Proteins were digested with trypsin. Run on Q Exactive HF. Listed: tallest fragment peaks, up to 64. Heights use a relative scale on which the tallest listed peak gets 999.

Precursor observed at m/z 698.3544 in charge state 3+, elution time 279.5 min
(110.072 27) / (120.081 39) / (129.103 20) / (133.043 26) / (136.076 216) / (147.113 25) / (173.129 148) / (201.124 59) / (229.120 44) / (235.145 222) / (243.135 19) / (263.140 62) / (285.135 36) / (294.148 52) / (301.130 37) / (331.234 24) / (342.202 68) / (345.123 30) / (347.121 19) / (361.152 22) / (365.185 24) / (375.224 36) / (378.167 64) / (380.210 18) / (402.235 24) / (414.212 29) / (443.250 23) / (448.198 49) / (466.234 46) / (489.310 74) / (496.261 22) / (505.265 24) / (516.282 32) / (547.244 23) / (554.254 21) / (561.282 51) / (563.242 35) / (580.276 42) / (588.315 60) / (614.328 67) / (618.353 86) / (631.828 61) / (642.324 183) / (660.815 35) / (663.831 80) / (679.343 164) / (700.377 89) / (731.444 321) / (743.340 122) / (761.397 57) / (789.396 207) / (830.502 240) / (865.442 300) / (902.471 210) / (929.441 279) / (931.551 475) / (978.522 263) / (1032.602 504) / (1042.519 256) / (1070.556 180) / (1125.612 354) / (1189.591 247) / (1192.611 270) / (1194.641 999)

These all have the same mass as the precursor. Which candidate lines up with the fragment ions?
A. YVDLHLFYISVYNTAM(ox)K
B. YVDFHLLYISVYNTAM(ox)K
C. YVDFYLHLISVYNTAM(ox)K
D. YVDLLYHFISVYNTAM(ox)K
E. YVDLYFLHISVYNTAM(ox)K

Answer: D
How many b and y ions match? 10 for A, 10 for B, 10 for C, 12 for D and 10 for E.

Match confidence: 0.99
Peak identities:
y_1: 147.113
y_2: 294.148
y_3: 365.185
y_4: 466.234
y_5: 580.276
y_6: 743.340
y_8: 929.441
y_9: 1042.519
y_10: 1189.591
y_11^2: 663.831
b_2: 263.140
b_3: 378.167
y_1-18: 129.103
y_4-64: 402.235
y_5-64: 516.282
y_6-64: 679.343
y_8-64: 865.442
y_9-64: 978.522
y_11-64^2: 631.828
a_2: 235.145
internal DLL: 342.202
internal LYH: 414.212
internal YHF: 448.198
internal DLLY: 505.265
internal LYHF: 561.282
immonium H: 110.072
immonium F: 120.081
immonium Y: 136.076